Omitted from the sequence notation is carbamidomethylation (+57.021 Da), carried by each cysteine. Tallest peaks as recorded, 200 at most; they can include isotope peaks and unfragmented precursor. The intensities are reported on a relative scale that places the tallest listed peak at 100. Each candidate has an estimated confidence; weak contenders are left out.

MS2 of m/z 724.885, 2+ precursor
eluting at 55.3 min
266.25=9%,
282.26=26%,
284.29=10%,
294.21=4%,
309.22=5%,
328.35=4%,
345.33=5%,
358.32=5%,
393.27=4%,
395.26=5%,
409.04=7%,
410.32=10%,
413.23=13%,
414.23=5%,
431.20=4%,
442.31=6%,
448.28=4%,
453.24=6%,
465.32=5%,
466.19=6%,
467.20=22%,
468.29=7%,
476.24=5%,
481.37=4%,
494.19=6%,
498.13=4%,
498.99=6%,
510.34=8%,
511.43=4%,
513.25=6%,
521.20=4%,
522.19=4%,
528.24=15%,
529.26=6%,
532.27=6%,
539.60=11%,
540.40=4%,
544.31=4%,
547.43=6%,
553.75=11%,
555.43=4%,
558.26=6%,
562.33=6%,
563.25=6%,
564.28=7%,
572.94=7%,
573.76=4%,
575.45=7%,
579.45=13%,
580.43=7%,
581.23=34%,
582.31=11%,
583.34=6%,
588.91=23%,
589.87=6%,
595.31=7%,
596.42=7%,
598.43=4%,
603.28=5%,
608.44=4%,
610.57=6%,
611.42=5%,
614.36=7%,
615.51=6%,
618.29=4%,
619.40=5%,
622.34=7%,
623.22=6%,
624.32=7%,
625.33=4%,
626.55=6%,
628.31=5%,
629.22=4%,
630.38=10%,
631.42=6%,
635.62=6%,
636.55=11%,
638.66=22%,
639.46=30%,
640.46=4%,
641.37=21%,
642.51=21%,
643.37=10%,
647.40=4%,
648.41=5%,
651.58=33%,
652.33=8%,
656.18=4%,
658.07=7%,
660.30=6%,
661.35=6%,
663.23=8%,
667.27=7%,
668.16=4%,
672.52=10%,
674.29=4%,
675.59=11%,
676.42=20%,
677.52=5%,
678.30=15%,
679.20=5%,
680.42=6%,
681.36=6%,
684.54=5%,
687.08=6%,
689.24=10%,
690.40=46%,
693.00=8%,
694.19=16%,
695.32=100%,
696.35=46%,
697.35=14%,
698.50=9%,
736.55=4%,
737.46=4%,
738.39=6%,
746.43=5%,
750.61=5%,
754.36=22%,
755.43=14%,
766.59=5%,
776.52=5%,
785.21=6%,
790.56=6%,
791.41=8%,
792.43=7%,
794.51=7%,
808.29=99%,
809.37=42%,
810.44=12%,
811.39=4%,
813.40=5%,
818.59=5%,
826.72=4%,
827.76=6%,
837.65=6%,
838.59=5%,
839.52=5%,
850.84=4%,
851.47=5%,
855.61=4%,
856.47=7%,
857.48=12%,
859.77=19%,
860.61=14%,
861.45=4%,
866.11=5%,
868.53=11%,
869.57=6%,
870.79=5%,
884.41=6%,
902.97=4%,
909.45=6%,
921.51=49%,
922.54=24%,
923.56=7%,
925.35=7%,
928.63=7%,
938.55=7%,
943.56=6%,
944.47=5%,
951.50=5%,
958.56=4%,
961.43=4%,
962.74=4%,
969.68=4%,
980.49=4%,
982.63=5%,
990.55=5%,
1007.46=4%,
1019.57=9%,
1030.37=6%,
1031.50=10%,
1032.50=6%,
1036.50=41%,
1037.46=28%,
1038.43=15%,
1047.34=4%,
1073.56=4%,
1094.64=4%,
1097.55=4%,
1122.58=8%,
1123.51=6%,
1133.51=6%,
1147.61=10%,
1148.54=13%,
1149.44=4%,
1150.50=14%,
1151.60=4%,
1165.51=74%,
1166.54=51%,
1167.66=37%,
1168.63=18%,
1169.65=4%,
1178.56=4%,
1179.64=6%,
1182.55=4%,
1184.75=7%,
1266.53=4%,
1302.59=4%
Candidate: FK[Label:13C(6)15N(2)]EDLLNNGQPR[Label:13C(6)15N(4)], 99%
PTMs: a heavy SILAC label on K2 and a heavy SILAC label on R12 | Explained intensity: 42% | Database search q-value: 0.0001 | Observed mass: 1447.755 Da | Stretches of unproven order: P11-R12
Ion assignments:
282.26 → y2+
284.29 → b2+
410.32 → y3+
413.23 → b3+
467.20 → y4+
468.29 → y4+ 13C
528.24 → b4+
529.26 → b4+ 13C
581.23 → y5+
582.31 → y5+ 13C
624.32 → b5-NH3+
641.37 → b5+
651.58 → y11++
678.30 → y6-NH3+
679.20 → y6-NH3+ 13C
695.32 → y6+
696.35 → y6+ 13C
754.36 → b6+
755.43 → b6+ 13C
791.41 → y7-NH3+
808.29 → y7+
809.37 → y7+ 13C
868.53 → b7+
869.57 → b7+ 13C
921.51 → y8+
922.54 → y8+ 13C
1036.50 → y9+
1037.46 → y9+ 13C
1148.54 → y10-NH3+
1150.50 → b10-NH3+
1151.60 → b10-NH3+ 13C
1165.51 → y10+
1166.54 → y10+ 13C

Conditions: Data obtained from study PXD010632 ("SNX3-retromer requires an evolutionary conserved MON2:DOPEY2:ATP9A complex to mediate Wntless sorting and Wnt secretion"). The sample material stems from Homo sapiens. The study identifies interaction partners of the retromer-associated sorting nexin SNX3 in human cells to understand how SNX3-retromer sorts the Wnt chaperone Wntless. GFP, GFP-SNX3 and GFP-SNX12 expressing RPE-1 cells were SILAC-labelled, immunoisolated with GFP traps, pooled and analysed together in one multiplexed LC-MS/MS dataset. Recorded for this sample: strain: RPE-1; material: cell lysate; extract: GFP nanotrap immunoprecipitation; silac channels: GFP (light), GFP-SNX3 (medium), GFP-SNX12 (heavy). The peptides come from proteins digested with trypsin. Fragmentation: CID; instrument: LTQ Orbitrap Velos. Fragment tolerance: 0.5 m/z.